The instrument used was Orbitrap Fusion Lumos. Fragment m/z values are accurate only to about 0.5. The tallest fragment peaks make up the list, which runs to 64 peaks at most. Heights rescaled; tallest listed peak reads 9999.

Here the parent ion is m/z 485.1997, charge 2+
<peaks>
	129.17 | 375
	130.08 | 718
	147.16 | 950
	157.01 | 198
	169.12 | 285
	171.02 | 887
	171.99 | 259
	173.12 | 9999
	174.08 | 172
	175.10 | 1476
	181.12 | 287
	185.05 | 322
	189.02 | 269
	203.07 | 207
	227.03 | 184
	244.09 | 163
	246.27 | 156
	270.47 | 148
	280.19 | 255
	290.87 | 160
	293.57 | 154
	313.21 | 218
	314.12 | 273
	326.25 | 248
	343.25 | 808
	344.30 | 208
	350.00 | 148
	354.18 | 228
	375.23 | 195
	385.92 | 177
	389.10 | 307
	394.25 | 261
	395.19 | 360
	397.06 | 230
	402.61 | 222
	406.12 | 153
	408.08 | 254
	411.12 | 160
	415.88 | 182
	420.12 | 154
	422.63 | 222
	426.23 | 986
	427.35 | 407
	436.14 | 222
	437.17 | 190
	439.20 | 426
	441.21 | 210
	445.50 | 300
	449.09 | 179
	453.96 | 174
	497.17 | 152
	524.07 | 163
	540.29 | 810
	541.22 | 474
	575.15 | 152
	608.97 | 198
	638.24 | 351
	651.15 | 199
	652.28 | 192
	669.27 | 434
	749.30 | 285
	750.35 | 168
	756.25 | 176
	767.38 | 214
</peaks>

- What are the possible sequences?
  DSENT(+79.97)PVK
Chance of being right: 99%
Alternatives: none found

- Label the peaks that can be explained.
  - y1, 147.16
- y3, 343.25
- y5, 638.24
- y6, 767.38
- b2, 203.07
- y1-H2O, 129.17
- y1-NH3, 130.08
- y3-NH3, 326.25
- y4-H3PO4, 426.23
- y5-H3PO4, 540.29
- y6-H3PO4, 669.27
- y6-H2O, 749.30
- b2-H2O, 185.05
- b3-H2O, 314.12
- a2, 175.10

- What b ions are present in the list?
  b2.